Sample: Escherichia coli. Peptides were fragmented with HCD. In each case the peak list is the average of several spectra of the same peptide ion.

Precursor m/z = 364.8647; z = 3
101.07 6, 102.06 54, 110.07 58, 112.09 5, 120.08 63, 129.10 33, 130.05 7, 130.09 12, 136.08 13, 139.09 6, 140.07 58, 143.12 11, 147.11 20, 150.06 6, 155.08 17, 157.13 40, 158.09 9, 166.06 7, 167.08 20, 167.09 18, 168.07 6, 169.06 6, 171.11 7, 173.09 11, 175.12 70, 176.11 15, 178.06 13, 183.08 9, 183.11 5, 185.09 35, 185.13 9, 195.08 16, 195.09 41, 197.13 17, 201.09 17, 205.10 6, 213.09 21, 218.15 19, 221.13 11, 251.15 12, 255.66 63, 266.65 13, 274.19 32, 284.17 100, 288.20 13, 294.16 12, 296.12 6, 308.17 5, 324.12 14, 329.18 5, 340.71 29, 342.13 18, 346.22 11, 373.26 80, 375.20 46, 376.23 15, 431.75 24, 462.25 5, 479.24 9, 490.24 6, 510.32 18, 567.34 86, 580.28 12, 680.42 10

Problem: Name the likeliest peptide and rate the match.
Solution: E[Glu->pyro-Glu]TEAIGHVVR 99%

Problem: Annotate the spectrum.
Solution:
ion	m/z
Imm-E	102.06
Imm-H	110.07
Imm-R-NH3	112.09
internal IG-CO	143.12
internal AI-CO	157.13
y1-NH3	158.09
internal GH-CO	167.09
internal IG	171.11
internal EA-CO	173.09
y1	175.12
internal EA-H2O	183.08
a2	185.09
internal AI	185.13
b2-H2O	195.08
internal GH	195.09
internal EA	201.09
b2	213.09
y4^2+	255.66
y2	274.19
y5^2+	284.17
internal GHV	294.16
internal IGH	308.17
b3-H2O	324.12
y6^2+	340.71
b3	342.13
y3	373.26
y7^2+	376.23
y8-H2O^2+	431.75
y4	510.32
y5	567.34
y6	680.42

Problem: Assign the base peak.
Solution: Peak at m/z 284.17, assigned y5^2+: the last 5 residues (GHVVR), charge 2+.

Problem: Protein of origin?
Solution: Ribosome-binding ATPase YchF (ychF, P0ABU2), residues 96 to 105.